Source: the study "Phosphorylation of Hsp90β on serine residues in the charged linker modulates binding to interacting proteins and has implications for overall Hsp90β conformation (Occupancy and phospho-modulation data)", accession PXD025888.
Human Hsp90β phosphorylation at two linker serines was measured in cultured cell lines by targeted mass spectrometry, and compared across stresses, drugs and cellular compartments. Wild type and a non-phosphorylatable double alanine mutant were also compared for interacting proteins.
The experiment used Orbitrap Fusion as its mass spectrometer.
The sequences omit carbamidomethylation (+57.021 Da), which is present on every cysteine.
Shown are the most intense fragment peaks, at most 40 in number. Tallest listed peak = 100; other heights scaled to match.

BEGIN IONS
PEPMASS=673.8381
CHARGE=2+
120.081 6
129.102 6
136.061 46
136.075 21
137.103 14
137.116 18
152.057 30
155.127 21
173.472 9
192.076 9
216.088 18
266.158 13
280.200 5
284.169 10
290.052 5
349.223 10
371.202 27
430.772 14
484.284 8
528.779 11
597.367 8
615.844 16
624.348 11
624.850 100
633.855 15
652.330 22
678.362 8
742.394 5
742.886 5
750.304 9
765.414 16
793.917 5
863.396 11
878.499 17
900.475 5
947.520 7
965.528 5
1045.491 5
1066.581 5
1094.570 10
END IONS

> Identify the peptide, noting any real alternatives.
R[Label:13C(6)15N(4)]IS[Phospho]TSDILSEK[Label:13C(6)15N(2)]
Confidence in the match: 90%

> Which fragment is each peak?
137.116 [y1-H2O+], 155.127 [y1+], 266.158 [y2-H2O+], 280.200 [b2+], 284.169 [y2+], 349.223 [b3-H3PO4+], 371.202 [y3+], 484.284 [y4+], 597.367 [y5+], 624.850 [parent-H3PO4++], 652.330 [b6-H3PO4+], 750.304 [b6+], 765.414 [b7-H3PO4+], 863.396 [b7+], 878.499 [b8-H3PO4+], 900.475 [y8+], 965.528 [b9-H3PO4+], 1045.491 [b9-H2O+], 1094.570 [b10-H3PO4+]

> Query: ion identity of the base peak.
The peak at m/z 624.850 belongs to parent-H3PO4++, i.e. the whole peptide after loss of phosphoric acid.